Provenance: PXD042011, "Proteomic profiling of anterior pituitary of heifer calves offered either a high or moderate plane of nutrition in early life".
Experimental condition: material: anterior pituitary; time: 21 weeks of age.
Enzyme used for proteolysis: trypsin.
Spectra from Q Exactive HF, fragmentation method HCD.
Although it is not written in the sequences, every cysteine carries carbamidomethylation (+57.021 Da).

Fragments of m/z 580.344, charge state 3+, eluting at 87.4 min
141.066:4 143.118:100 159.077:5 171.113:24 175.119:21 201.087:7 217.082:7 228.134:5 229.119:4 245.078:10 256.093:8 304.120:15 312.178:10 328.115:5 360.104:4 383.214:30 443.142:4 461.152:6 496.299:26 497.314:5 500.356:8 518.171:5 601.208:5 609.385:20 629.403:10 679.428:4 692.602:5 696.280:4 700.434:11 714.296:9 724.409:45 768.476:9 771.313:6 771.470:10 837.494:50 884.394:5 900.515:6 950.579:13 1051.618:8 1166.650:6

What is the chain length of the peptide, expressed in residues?
16 residues long.

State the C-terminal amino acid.
Residue: arginine (R).

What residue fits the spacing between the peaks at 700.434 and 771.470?
The gap amounts to 71.036; the matching residue is alanine (A) at residue mass 71.037.

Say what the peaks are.
175.119 -> y1 | 500.356 -> y4 | 629.403 -> y5 | 700.434 -> y6 | 771.470 -> y7 | 900.515 -> y8 | 497.314 -> b4 | 768.476 -> b7 | 679.428 -> b6-H2O

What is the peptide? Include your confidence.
{"RQVLLSAAEAAEVILR": "99%"}
Likely co-fragmented peptide: GLGTDEDTIIDIIAHR, 3+, precursor 580.30. Ions: 171.113 -> b2 | 228.134 -> b3 | 312.178 -> y2 | 383.214 -> y3 | 496.299 -> y4 | 609.385 -> y5 | 724.409 -> y6 | 837.494 -> y7 | 950.579 -> y8 | 1166.650 -> y10